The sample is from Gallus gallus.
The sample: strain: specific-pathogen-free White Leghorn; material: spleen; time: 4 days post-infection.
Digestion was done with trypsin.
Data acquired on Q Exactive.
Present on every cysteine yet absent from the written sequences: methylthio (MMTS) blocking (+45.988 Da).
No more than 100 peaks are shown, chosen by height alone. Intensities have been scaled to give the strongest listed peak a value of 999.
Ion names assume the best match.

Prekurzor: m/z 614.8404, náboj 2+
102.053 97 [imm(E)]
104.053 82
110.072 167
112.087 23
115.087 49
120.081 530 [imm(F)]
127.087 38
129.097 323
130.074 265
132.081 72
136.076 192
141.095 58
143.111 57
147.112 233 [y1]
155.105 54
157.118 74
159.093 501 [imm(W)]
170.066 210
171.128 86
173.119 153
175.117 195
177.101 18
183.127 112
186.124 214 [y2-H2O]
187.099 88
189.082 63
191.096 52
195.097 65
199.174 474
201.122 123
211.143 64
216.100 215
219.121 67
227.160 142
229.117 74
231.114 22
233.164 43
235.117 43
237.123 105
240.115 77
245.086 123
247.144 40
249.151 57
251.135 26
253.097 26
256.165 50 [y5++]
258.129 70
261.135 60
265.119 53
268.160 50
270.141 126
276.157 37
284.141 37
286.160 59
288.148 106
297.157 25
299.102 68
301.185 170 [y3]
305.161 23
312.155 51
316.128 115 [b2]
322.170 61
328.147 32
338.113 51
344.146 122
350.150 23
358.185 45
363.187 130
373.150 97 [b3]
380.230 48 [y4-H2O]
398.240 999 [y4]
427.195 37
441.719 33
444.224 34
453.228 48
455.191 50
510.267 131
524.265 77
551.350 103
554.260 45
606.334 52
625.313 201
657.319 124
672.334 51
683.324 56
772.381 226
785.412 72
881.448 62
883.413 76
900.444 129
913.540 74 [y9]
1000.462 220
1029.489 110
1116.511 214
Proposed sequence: WEGVVFLPPGK
Match confidence: 98%
PTMs: none | Elemental formula: C61H89N13O14 | Calculated monoisotopic mass: 1227.6652 Da | Error: +0.9 ppm | Intensity explained: 29% | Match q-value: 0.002 | Observed mass: 1227.666 Da